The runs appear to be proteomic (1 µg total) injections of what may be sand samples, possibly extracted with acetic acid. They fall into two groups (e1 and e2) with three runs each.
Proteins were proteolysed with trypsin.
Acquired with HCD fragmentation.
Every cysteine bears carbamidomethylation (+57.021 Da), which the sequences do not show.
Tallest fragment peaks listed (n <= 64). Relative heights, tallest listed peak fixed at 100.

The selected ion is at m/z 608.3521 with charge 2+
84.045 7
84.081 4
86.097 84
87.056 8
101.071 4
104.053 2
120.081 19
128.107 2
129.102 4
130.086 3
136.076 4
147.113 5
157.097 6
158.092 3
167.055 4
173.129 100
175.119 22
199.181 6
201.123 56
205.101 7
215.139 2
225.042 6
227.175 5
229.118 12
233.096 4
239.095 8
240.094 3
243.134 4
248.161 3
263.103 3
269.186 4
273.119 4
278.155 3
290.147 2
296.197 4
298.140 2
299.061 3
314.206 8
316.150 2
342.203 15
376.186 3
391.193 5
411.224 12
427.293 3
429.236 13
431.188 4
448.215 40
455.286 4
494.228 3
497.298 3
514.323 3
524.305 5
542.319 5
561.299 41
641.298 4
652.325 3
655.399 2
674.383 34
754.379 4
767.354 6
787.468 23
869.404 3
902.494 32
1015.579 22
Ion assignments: y1 +R at 175.119, y2 +D at 290.147, y3 +T at 391.193, y4 +G at 448.215, y5 +I at 561.299, y6 +L at 674.383, y7 +L at 787.468, y8 +D at 902.494, y9 +L at 1015.579, b2 +SL at 201.123, b3 +L at 314.206, b4 +D at 429.236, b5 +L at 542.319, b6 +L at 655.399, y1-NH3 at 158.092, y2-NH3 at 273.119, y4-NH3 at 431.188, b3-H2O at 296.197, b4-H2O at 411.224, b5-H2O at 524.305, a2 at 173.129, a5 at 514.323, int(LL-CO) at 199.181, int(LL) at 227.175, int(LD) at 229.118, int(LLD) at 342.203, int(LLDL) at 455.286, immonium L/I at 86.097
First choice: SLLDLLIGTDR [99%]
Mods: none
Chemical formula: C53H94N14O18
Mass error: +2.1 ppm
Intensity explained: 78%
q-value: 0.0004
Precursor neutral mass: 1214.690 Da
Cleavage: one end was not made by the enzyme
Residues the ladder does not order: S1-L2